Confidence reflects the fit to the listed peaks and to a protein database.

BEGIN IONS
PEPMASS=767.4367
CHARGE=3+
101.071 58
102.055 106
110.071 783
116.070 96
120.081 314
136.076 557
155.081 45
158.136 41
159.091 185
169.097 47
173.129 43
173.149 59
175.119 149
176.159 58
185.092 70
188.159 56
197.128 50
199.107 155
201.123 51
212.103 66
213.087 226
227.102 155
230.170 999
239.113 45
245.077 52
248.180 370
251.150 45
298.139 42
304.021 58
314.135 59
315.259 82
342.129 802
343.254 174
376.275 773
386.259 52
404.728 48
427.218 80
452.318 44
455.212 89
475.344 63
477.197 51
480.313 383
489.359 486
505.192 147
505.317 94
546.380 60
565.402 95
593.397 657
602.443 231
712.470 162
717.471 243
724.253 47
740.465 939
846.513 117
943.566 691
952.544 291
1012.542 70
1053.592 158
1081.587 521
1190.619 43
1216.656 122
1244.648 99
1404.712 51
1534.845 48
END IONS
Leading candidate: [+229.1629]-LHLFPDEYIPEDILK[+229.1629]
Confidence: very high, 99%
Not ruled out: nothing close
PTMs: a TMT 6/10/11-plex tag on the N-terminus and a TMT 6/10/11-plex tag on K15
Matched intensity: 83%
Source protein: Large ribosomal subunit protein uL13m (MRPL13, Q9BYD1)
Species: Homo sapiens
Neutral mass: 2299.288 Da
Marked peaks: {"102.055": "imm. E", "110.071": "imm. H", "120.081": "imm. F", "136.076": "imm. Y", "185.092": "int(PD-CO)", "199.107": "int(PE-CO)", "213.087": "int(PD)", "227.102": "int(PE)", "230.170": "intact tag", "245.077": "int(DE)", "251.150": "int(HL)", "315.259": "a1", "342.129": "int(PDE)", "343.254": "b1", "376.275": "y1", "452.318": "a2", "455.212": "int(IPED)", "480.313": "b2", "489.359": "y2", "505.192": "int(PDEY)", "565.402": "a3", "593.397": "b3", "602.443": "y3", "712.470": "a4", "717.471": "y4", "740.465": "b4", "846.513": "y5", "943.566": "y6", "952.544": "b6", "1053.592": "a7", "1081.587": "b7", "1216.656": "a8", "1244.648": "b8"}

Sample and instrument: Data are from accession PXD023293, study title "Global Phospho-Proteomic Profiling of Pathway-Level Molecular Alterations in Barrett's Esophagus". The material is from Homo sapiens. Experimental condition: material: esophageal biopsy; multiplexed: Barrett's esophagus, paired adjacent normal and non-Barrett's control biopsies. The digesting enzyme was trypsin. The instrument in this experiment was Q Exactive HF-X. Where isotope peaks gave a fragment's charge, it was converted to its singly charged m/z.